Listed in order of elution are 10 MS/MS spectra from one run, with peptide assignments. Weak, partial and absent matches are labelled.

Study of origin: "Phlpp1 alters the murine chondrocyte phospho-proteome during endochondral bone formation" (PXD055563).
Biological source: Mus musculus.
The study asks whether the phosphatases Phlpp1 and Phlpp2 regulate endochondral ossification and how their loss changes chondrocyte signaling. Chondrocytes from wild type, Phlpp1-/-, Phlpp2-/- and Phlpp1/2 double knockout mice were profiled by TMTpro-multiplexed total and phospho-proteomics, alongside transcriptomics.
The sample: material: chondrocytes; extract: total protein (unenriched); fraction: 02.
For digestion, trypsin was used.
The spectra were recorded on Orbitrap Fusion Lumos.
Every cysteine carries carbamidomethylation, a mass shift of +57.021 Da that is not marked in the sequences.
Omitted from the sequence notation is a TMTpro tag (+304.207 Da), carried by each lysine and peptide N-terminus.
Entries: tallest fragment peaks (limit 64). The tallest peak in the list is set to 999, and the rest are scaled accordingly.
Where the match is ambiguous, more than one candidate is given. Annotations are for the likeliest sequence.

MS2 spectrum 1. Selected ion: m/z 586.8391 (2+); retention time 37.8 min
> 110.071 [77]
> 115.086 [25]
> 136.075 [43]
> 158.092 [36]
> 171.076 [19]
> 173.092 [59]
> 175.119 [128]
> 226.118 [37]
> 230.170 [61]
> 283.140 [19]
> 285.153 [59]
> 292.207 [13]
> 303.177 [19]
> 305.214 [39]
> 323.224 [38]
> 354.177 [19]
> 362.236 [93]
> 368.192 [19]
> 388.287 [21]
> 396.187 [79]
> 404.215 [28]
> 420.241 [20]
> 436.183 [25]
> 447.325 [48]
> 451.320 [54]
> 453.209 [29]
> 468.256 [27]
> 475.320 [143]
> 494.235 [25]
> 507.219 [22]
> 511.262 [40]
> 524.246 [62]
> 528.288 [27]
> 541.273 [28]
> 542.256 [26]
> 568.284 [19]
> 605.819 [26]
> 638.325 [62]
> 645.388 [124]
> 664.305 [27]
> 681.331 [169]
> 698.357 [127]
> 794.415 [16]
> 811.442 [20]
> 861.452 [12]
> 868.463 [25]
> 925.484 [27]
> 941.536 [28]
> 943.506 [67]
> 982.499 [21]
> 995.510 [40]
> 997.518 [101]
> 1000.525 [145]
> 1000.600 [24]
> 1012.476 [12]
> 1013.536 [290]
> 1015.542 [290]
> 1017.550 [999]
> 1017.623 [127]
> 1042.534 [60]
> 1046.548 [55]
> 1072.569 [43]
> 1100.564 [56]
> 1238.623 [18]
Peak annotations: nothing assigned
Suggested sequence: unknown

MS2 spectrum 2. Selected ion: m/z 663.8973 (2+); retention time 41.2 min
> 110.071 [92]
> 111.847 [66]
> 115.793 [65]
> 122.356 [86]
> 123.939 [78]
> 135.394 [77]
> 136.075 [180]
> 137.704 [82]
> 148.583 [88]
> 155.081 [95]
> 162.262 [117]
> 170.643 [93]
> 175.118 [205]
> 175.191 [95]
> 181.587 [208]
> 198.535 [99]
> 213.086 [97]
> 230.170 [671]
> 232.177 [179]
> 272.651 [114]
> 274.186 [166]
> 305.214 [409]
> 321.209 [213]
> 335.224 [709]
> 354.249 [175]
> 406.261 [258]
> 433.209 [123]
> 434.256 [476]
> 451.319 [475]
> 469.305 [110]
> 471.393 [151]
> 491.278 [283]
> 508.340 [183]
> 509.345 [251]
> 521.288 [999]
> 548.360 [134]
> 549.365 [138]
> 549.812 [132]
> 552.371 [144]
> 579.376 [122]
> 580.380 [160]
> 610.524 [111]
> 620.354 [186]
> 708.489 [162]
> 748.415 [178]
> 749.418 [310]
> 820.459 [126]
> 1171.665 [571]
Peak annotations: 305.214: intact tag | 406.261: b1 | 451.319: y1 | 508.340: y2 | 521.288: b2 | 579.376: y3 | 620.354: b3 | 748.415: b4
Suggested sequence: TDVQAGK (prob. 85%); something else (prob. 15%)
Monoisotopic mass: 1325.7800 Da
Protein: Transcription factor SOX-9 (Sox9, Q04887)

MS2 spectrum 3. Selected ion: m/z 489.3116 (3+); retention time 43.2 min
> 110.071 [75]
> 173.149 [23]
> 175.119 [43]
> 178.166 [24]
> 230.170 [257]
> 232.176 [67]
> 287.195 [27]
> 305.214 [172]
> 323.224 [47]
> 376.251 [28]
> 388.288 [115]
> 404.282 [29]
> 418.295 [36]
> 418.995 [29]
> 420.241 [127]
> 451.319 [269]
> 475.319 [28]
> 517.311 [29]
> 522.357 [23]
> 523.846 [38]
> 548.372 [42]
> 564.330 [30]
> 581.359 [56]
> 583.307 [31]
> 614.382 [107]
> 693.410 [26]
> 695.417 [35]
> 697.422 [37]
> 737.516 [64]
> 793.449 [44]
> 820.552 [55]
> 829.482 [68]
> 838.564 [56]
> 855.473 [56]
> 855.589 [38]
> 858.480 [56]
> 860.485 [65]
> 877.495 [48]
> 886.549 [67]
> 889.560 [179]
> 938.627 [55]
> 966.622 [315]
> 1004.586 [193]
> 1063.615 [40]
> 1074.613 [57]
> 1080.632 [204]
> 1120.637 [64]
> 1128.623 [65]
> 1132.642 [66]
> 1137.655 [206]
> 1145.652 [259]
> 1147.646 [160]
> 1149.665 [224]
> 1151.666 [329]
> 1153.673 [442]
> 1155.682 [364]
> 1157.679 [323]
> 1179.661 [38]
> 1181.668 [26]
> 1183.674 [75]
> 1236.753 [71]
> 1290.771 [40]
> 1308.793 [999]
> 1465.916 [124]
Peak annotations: nothing assigned
Suggested sequence: no peptide assigned

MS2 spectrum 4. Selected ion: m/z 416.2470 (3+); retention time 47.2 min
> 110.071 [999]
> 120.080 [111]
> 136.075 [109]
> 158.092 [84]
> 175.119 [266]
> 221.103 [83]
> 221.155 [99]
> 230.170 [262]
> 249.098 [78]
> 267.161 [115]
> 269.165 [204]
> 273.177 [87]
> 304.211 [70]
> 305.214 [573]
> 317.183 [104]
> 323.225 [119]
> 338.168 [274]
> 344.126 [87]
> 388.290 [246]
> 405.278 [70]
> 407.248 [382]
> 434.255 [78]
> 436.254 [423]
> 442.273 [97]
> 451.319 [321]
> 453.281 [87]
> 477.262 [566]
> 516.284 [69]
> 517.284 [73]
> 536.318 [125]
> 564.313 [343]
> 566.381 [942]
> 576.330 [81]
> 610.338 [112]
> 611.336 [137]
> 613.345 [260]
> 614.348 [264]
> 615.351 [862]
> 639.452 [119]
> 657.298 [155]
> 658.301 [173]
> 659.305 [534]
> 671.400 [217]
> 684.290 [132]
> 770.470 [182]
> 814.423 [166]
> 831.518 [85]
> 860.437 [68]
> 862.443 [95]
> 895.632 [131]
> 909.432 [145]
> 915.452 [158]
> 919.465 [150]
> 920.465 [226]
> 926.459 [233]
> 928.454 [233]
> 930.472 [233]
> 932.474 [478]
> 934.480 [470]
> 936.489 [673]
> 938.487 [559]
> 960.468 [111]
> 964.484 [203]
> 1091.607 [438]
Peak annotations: nothing assigned
Suggested sequence: no peptide assigned

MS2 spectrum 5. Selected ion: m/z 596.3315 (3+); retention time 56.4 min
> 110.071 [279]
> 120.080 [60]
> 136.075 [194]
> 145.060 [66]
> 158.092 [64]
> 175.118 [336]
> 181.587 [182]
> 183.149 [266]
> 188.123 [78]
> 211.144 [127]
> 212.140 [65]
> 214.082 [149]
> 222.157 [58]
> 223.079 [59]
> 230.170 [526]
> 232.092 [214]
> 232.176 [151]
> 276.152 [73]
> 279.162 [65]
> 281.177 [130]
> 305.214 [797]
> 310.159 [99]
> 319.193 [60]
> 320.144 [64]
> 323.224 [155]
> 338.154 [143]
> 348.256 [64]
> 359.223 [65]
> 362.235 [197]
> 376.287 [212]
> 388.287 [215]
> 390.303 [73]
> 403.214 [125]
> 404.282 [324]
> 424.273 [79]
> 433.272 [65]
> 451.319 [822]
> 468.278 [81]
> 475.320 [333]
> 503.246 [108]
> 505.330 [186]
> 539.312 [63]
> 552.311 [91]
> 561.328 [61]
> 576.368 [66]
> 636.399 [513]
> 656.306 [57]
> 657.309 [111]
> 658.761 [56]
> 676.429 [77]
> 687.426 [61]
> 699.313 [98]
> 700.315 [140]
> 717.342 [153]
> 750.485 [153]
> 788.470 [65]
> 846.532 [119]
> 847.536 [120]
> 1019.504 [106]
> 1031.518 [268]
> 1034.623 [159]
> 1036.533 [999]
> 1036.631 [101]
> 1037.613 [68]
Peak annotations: nothing assigned
Suggested sequence: unidentified

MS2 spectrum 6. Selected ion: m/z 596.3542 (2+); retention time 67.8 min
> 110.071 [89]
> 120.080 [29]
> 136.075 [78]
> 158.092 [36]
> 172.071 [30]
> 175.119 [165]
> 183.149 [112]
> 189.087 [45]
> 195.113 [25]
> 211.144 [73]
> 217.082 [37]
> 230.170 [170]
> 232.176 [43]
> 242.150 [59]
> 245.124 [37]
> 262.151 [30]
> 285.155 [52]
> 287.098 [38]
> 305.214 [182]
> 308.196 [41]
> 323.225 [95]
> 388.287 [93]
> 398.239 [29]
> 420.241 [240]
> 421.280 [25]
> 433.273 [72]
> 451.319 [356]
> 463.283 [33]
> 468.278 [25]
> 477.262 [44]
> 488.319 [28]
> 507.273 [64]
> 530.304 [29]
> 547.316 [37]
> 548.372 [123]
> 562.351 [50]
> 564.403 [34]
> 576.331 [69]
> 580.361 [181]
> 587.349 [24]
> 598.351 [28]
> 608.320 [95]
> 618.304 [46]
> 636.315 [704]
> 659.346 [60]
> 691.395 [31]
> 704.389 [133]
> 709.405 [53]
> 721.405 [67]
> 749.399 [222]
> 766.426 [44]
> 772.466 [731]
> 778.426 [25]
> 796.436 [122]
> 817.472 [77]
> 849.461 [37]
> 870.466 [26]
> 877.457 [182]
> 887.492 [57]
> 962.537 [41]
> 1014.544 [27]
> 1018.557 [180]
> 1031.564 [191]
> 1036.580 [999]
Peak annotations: nothing assigned
Suggested sequence: no reliable match
Part of the spectrum fits: DSELQLSEEK [z=3] - 451.319: y1 | 507.273: b2 | 580.361: y2 | 636.315: b3 | 709.405: y3 | 749.399: b4 | 796.436: y4 | 877.457: b5

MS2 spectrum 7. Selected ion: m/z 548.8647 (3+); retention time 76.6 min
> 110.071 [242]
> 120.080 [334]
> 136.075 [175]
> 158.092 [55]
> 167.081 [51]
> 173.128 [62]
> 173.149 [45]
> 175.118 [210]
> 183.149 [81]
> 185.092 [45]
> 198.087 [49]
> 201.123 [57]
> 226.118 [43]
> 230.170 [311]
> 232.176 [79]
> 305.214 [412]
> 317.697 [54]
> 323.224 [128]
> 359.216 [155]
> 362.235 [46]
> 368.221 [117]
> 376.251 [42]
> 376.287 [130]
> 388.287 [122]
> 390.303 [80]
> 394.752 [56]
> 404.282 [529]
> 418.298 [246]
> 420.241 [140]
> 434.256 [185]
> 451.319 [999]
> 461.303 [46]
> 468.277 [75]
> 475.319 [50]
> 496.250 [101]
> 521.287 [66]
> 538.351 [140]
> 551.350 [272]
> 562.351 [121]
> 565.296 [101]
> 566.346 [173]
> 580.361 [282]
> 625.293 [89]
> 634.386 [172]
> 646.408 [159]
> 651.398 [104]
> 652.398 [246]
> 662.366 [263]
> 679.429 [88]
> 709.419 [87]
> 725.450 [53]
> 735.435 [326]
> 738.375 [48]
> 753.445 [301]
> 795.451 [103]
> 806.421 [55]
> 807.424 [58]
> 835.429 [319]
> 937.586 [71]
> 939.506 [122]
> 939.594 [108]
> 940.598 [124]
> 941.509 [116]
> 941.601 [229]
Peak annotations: nothing assigned
Suggested sequence: unidentified

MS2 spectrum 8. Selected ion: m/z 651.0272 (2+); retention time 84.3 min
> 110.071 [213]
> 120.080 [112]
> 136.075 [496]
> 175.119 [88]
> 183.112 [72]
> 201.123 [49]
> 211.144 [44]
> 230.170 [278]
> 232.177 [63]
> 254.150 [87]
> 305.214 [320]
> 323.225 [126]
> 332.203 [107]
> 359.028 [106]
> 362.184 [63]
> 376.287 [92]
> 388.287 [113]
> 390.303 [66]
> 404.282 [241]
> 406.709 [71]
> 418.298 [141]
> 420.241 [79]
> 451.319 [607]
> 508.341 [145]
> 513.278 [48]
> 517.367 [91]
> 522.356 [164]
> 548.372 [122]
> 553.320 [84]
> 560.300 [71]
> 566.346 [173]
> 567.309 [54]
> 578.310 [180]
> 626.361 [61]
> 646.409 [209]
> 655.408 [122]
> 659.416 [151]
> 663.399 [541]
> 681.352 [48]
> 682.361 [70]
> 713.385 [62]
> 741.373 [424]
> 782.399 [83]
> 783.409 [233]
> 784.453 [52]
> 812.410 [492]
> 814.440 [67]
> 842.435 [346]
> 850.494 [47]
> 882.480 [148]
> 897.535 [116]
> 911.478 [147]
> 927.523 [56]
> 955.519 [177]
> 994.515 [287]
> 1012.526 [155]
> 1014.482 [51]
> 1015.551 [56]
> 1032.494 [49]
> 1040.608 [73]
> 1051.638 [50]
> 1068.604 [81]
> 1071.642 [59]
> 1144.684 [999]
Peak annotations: nothing assigned
Suggested sequence: no reliable match

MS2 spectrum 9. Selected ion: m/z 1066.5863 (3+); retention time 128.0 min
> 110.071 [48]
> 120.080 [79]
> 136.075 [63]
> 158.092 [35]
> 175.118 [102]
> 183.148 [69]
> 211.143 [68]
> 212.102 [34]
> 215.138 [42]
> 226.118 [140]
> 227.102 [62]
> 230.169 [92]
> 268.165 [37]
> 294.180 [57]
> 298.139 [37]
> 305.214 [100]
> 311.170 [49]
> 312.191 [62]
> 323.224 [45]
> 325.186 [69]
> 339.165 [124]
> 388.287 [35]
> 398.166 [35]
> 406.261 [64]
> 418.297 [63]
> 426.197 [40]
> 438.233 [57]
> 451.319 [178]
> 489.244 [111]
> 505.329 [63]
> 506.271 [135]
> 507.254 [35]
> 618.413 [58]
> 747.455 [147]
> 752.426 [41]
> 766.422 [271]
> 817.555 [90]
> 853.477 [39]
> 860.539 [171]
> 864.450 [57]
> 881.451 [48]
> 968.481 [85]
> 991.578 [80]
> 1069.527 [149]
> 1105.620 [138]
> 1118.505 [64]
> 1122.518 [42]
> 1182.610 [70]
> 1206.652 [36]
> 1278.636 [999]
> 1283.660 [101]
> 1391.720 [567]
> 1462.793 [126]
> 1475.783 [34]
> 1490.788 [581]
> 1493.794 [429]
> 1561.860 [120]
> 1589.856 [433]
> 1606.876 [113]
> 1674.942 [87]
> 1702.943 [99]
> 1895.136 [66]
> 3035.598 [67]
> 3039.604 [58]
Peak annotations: nothing assigned
Suggested sequence: unidentified

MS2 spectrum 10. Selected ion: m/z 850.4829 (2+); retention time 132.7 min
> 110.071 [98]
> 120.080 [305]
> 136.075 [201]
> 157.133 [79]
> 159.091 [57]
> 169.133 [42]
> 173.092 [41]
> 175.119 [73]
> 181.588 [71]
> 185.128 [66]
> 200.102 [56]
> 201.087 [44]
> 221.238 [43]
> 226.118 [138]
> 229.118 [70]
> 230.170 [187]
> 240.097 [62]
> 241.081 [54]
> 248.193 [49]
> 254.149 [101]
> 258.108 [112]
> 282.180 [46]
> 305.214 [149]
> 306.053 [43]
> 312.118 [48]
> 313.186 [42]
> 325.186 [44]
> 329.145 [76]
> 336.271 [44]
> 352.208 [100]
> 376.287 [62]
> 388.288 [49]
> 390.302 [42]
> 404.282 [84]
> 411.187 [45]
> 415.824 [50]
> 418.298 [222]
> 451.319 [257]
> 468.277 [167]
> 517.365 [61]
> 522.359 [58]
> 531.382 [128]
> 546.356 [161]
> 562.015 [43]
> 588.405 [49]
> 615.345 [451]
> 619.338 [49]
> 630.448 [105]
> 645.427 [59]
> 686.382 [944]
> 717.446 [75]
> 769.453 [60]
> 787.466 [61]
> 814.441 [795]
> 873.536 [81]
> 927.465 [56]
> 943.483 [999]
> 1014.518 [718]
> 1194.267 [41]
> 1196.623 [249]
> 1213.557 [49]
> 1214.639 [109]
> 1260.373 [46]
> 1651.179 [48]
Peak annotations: 120.080: immonium F | 136.075: immonium Y | 173.092: int EA-CO | 185.128: y2-H2O | 200.102: int AQ | 201.087: int EA | 240.097: int QE-H2O | 258.108: int QE | 305.214: intact tag | 329.145: int AQE | 468.277: b1 | 615.345: b2 | 686.382: b3 | 814.441: b4 | 943.483: b5 | 1014.518: b6 | 1196.623: b8-H2O | 1214.639: b8
Suggested sequence: YFAQEAISVLALA (prob. 75%); something else (prob. 25%)